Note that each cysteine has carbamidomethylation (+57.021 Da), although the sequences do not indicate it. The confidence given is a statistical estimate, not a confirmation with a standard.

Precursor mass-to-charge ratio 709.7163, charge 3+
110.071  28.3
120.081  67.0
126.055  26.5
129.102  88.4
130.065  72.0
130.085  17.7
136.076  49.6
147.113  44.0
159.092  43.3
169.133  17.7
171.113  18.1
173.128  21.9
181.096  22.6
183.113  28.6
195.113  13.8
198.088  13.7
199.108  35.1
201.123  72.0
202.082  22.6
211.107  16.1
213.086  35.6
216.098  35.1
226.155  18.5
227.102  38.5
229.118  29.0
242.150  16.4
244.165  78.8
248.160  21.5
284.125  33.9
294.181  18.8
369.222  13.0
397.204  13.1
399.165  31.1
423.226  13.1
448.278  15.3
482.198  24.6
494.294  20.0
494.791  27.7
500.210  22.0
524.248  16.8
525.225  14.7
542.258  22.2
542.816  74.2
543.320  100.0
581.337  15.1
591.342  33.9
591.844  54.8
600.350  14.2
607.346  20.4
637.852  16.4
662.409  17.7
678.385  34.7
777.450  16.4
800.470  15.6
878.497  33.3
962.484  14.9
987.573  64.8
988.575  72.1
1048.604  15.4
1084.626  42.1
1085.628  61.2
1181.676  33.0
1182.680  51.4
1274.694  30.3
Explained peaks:
129.102	y(1)-H2O
244.165	y(2)
136.076	imm(Y)
147.113	y(1)
678.385	y(6)
284.125	PEG internal
878.497	y(8)
1274.694	y(12)
202.082	b(2)
542.258	b(6)
607.346	y(5)
294.181	PVP internal
226.155	y(2)-H2O
130.085	y(1)-NH3
524.248	b(6)-H2O
637.852	y(12)++
777.450	y(7)
1048.604	y(10)
525.225	b(6)-NH3
ID: NSSGPVPTLPEGITVAYTVPK (confidence 99%)
Modifications: none
Chemical formula: C96H155N23O31
Explained intensity: 28%
Bond coverage: 10 of 20
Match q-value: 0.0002
Protein's organism: Mus musculus
Measured neutral mass: 2126.127 Da
Another precursor seems to contribute: EVSQPDWTPPPEVTLSLTK, charge 3, m/z 708.70; its peaks: b(2) 229.118, y(2) 248.160, y(4) 448.278, y(6) 662.409, y(9) 987.573, y(10) 1084.626, y(11) 1181.676

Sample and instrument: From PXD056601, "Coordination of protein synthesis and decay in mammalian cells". Taxon: Mus musculus. Protease: trypsin. The instrument in this experiment was Orbitrap Exploris 480; ions were fragmented by HCD.